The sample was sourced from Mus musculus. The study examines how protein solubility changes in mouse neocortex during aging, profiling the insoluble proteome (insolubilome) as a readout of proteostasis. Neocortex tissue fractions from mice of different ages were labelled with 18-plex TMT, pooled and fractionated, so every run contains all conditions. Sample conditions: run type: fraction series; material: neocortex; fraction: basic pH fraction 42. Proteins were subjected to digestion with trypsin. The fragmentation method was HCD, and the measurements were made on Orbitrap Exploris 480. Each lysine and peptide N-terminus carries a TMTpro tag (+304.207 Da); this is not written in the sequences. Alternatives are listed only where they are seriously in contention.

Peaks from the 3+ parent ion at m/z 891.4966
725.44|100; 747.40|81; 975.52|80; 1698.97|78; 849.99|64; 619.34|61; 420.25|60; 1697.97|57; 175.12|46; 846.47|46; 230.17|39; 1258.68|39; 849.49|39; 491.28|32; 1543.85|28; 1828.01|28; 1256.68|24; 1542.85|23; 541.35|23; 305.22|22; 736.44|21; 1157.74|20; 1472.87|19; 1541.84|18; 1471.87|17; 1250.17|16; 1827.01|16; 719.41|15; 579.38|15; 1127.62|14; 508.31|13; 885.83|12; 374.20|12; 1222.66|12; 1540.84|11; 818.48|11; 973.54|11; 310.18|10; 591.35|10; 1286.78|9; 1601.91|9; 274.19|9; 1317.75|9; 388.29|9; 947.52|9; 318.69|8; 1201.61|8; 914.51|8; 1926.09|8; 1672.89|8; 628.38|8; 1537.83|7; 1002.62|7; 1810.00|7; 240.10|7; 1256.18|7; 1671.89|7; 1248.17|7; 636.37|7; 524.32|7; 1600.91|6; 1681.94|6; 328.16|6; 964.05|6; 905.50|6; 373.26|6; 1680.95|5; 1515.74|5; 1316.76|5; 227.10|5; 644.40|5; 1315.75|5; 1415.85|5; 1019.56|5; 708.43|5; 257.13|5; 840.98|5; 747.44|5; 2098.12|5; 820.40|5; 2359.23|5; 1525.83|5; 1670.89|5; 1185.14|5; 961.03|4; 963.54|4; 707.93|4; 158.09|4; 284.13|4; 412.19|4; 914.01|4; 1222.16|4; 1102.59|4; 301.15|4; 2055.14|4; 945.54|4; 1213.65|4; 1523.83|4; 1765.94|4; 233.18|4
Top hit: DAQQVEPEGQEKPSPAVVR 0.99
Mods: only the fixed ones
Elemental formula: C103[13C]14H192N28[15N]4O38
Calculated monoisotopic mass: 2671.4426 Da
Error: +9.5 ppm
Explained intensity: 72%
Bond coverage: 17 of 18
Protein match: Protein PRRC2C (Prrc2c, Q3TLH4)
Location: 2082-2100
Precursor neutral mass: 2671.468 Da
Fragment matches:
| m/z | ion |
|---|---|
| 175.12 | y1 |
| 274.19 | y2 |
| 373.26 | y3 |
| 541.35 | y5 |
| 628.38 | y6 |
| 725.44 | y7 |
| 1157.74 | y8 |
| 579.38 | y8++ |
| 1286.78 | y9 |
| 707.93 | y10++ |
| 1471.87 | y11 |
| 736.44 | y11++ |
| 1600.91 | y12 |
| 1697.97 | y13 |
| 849.49 | y13++ |
| 1827.01 | y14 |
| 914.01 | y14++ |
| 1926.09 | y15 |
| 963.54 | y15++ |
| 420.25 | b1 |
| 491.28 | b2 |
| 619.34 | b3 |
| 747.40 | b4 |
| 846.47 | b5 |
| 975.52 | b6 |
| 1201.61 | b8 |
| 1515.74 | b11 |
| 158.09 | y1-NH3 |
| 524.32 | y5-NH3 |
| 1680.95 | y13-NH3 |
| 840.98 | y13-NH3++ |
| 905.50 | y14-NH3++ |
| 591.35 | a3 |
| 719.41 | a4 |
| 818.48 | a5 |
| 947.52 | a6 |
| 885.83 | p-NH3+++ |
| 227.10 | internal EP |
| 257.13 | internal QQ |
| 284.13 | internal PEG |
| 328.16 | internal AQQ |
| 412.19 | internal PEGQ |
| 747.44 | internal GQEK |
| 973.54 | internal PEGQEK |
| 305.22 | cleaved tag |
| 708.43 | y10++ 13C |
| 849.99 | y13++ 13C |
| 914.51 | y14++ 13C |
| 964.05 | y15++ 13C |
| 1472.87 | y11 13C |
| 1601.91 | y12 13C |
| 1681.94 | y13-NH3 13C |
| 1698.97 | y13 13C |
| 1828.01 | y14 13C |